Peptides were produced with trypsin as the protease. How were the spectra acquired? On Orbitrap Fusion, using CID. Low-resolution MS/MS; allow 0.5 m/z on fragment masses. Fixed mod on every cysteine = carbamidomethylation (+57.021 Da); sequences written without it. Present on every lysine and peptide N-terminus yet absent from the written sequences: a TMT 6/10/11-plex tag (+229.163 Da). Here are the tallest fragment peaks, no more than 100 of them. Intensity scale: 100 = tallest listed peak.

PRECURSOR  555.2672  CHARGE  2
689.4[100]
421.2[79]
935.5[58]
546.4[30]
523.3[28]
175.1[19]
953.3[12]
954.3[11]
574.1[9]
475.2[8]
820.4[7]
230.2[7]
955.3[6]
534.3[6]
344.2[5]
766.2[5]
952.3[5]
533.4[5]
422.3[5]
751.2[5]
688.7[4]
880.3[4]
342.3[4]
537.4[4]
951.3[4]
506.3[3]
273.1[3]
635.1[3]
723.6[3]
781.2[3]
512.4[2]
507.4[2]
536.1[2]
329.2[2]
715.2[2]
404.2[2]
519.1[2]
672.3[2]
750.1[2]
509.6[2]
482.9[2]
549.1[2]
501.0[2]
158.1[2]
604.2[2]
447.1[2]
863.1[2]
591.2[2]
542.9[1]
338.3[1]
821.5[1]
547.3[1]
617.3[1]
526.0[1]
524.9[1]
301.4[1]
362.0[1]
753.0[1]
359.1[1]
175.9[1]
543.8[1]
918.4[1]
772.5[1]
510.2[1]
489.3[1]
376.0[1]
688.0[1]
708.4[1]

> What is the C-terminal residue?
R, arginine.

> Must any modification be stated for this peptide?
Negative.

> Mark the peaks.
175.1: y1 +R; 421.2: y3 +MD; 766.2: y6 +MVD; 344.2: b1 +N; 475.2: b2 +M; 574.1: b3 +V; 689.4: b4 +D; 820.4: b5 +M; 935.5: b6 +D; 273.1: y2-17; 404.2: y3-17; 422.3: y3 13C; 821.5: b5 13C

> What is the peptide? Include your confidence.
NMVDMDR
Confidence in the match: near certain